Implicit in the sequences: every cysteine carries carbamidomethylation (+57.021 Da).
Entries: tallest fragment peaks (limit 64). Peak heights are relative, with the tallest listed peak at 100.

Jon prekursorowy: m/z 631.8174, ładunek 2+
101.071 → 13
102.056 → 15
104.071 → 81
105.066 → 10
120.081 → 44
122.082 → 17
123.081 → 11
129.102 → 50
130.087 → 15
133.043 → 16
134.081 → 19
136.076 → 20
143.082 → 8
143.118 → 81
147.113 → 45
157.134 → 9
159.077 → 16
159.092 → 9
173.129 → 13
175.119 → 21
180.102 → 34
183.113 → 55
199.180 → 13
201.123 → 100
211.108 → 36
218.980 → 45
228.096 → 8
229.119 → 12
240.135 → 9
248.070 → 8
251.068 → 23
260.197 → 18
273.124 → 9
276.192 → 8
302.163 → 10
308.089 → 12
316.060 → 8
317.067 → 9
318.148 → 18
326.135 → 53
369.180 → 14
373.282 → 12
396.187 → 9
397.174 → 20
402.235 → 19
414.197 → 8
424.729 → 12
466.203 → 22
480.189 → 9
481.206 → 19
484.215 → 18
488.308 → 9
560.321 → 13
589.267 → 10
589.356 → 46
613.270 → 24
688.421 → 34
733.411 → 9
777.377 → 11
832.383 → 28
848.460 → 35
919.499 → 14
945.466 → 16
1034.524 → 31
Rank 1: EVDACVTDLLK [almost certain]
Mods: only the fixed ones
Molecular formula: C53H91N13O20S
Monoisotopic mass: 1261.6224 Da
Precursor mass error: -1.7 ppm
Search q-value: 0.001
Organism: Homo sapiens
Order taken from the database: E1-V2
Marked peaks: a2 201.12; b3-H2O 326.14; y1-H2O 129.10; y5 589.36; y1 147.11; b2-H2O 211.11; y7 848.46; y6 688.42; y9 1034.52; b4-H2O 397.17; y2 260.20; imm(C(cam)) 133.04; a1 102.06; y1-NH3 130.09; y8 919.50; y3 373.28; b2 229.12; y7^2 424.73; y4 488.31

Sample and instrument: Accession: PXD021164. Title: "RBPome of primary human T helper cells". organism=Homo sapiens. Digestion enzyme: trypsin. Peptides were fragmented with HCD and the spectra were recorded on Q Exactive HF.